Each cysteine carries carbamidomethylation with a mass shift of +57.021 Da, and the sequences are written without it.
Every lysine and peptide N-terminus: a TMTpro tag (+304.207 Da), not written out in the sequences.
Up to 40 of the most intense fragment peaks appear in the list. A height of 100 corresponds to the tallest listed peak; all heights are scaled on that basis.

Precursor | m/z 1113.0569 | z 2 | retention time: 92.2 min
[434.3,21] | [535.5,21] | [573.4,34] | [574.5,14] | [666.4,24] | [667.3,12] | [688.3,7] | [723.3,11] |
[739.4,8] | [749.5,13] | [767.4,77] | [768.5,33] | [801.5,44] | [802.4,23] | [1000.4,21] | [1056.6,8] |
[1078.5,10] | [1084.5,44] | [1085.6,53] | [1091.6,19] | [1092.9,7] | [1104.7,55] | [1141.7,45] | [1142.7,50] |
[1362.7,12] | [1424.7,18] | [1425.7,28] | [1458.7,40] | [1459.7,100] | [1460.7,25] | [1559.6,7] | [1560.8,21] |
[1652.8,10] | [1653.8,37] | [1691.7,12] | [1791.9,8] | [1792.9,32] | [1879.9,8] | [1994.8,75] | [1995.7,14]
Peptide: ETMTPGYPQDLDIIDGR
Probability correct: 99%
PTMs: only the fixed ones
Elemental formula: C90[13C]7H154N22[15N]2O33S
Error: -0.6 ppm
Share of listed intensity explained: 46%
Bond coverage: 8 of 16
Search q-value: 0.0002
Measured neutral mass: 2224.099 Da
Order not fixed by the main ion series: P5-Y7, P8-D10, I13-R17
Marked peaks:
b(1): 434.3
b(2): 535.5
y(5): 573.4
y(5) 13C: 574.5
b(3): 666.4
b(3) 13C: 667.3
y(6): 688.3
a(4): 739.4
b(4)-H2O: 749.5
b(4): 767.4
b(4) 13C: 768.5
y(7): 801.5
y(7) 13C: 802.4
a(7): 1056.6
b(7): 1084.5
y(10): 1141.7
b(10): 1424.7
y(13): 1458.7
y(14): 1559.6
b(12): 1652.8
y(16): 1791.9

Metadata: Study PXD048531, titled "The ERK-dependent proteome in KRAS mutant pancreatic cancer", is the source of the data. The sample originates from Homo sapiens. Digestion of the proteins employed trypsin. Spectra from Orbitrap Fusion Lumos, fragmentation method CID. Fragment m/z values are accurate only to about 0.5.